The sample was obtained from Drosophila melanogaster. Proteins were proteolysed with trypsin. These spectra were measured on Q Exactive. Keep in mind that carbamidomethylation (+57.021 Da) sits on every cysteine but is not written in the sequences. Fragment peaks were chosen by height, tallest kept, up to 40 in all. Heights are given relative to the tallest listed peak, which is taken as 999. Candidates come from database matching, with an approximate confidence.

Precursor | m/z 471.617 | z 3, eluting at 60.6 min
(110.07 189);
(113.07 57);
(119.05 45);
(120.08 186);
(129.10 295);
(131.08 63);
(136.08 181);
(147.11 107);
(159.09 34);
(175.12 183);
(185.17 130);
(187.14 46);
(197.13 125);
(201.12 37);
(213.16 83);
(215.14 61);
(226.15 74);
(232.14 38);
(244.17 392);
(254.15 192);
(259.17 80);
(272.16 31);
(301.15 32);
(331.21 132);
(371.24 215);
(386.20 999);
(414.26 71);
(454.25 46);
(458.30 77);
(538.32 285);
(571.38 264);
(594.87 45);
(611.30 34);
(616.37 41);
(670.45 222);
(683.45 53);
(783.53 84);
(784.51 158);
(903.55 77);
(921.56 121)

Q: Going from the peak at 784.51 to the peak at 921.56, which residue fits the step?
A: Observed 137.05, residue mass 137.06, matched to histidine (H).

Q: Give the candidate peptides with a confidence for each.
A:
  [Gln->pyro-Glu]-QLIGPHTALKPVR (confidence 0.99)

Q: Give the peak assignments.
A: y10++ at 538.32, y3 at 371.24, imm H at 110.07, y1 at 175.12, y7 at 784.51, a2 at 197.13, y8 at 921.56, y8-H2O at 903.55, y6 at 683.45, y11++ at 594.87
Probably co-isolated: GTLVITIPK, charge 2, m/z 471.30; its peaks: y1 at 147.11, y2 at 244.17, b3 at 272.16, y4 at 458.30, y5 at 571.38, y6 at 670.45, y7 at 783.53